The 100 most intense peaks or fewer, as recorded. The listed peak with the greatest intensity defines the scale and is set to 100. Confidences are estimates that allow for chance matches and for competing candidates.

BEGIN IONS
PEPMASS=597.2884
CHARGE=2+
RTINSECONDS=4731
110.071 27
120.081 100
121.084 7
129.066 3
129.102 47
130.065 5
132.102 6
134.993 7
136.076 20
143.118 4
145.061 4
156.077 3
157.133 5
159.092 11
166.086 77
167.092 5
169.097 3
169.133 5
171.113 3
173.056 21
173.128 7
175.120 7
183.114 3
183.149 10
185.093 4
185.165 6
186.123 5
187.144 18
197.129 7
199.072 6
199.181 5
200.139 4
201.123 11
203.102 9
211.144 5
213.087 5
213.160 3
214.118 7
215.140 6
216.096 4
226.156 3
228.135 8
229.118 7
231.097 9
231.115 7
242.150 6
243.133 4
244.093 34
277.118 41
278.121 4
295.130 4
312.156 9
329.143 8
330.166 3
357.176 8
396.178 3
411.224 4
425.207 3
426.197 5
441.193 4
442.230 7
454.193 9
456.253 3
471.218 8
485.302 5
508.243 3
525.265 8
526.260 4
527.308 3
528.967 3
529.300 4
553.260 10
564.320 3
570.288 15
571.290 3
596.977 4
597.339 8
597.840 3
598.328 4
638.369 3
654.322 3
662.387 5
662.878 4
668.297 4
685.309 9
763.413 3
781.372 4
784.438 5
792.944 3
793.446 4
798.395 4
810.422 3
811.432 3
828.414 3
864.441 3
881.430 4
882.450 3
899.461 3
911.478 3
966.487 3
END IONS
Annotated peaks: 120.08 [imm F] | 121.08 [imm F isotope] | 129.07 [internal-GA] | 145.06 [a2] | 166.09 [y1] | 167.09 [y1 isotope] | 173.06 [b2] | 186.12 [internal-NV-CO] | 187.14 [internal-LT-CO] | 197.13 [internal-LT-H2O] | 200.14 [internal-LN-CO] | 201.12 [internal-DL-CO] | 203.10 [internal-TE-CO] | 213.09 [internal-TE-H2O] | 214.12 [internal-NV] | 215.14 [internal-LT] | 216.10 [a3] | 228.14 [internal-LN] | 229.12 [internal-DL] | 231.10 [internal-TE] | 242.15 [internal-GAL] | 244.09 [b3] | 277.12 [y2-H2O] | 278.12 [y2-H2O isotope] | 295.13 [y2] | 312.16 [internal-DLT-H2O] | 329.14 [internal-NVD] | 330.17 [internal-DLT] | 357.18 [b4] | 396.18 [y3] | 442.23 [internal-LNVD] | 454.19 [b5-NH3] | 471.22 [b5] | 553.26 [b6-NH3] | 570.29 [b6] | 571.29 [b6 isotope] | 668.30 [b7-NH3] | 685.31 [b7] | 781.37 [b8-NH3] | 798.40 [b8] | 881.43 [b9-H2O] | 899.46 [b9]
Possible identities: {"DGALNVDLTEF": 0.99}
Chemical formula: C52H80N12O20
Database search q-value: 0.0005

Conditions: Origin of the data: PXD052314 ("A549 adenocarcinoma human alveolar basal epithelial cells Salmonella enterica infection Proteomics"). Species in the dataset: Escherichia coli and Homo sapiens. Recorded for this sample: strain: A549; material: cells. Data were acquired on peptides that had not been treated with a protease. The spectra come from Orbitrap Exploris 480, and fragmentation was by HCD.